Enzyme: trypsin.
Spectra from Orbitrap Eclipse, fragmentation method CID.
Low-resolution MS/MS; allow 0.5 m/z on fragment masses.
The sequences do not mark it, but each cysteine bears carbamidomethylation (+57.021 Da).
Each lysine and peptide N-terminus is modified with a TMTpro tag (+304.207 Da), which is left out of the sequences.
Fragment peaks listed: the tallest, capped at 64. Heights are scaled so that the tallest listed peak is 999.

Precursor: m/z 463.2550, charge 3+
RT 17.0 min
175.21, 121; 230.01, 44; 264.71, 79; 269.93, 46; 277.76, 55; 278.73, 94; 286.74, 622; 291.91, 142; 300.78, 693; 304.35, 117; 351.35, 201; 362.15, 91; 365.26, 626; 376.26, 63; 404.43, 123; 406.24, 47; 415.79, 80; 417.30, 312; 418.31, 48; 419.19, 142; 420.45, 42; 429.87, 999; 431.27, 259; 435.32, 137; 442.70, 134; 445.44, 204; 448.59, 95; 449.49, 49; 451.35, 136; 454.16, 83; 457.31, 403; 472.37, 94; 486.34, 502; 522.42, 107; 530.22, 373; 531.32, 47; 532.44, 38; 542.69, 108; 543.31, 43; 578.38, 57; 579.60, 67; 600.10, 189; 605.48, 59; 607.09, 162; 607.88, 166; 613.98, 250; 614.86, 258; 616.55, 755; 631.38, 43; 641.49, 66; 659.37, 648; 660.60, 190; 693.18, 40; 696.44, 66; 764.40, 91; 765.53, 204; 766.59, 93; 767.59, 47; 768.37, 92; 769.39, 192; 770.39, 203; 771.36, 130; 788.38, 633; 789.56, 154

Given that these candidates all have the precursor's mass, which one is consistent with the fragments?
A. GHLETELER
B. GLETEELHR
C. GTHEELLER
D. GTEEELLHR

GTHEELLER, option C.

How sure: 99%
Peak annotations: 429.87 b(5)^2 | 300.78 b(3)^2 | 659.37 y(5) | 788.38 y(6) | 365.26 b(4)^2 | 486.34 b(6)^2 | 457.31 p-H2O^3 | 530.22 y(4) | 417.30 y(3) | 789.56 y(6)+i | 435.32 a(2) | 175.21 y(1) | 542.69 b(7)^2 | 362.15 b(1) | 418.31 y(3)+i | 531.32 y(4)+i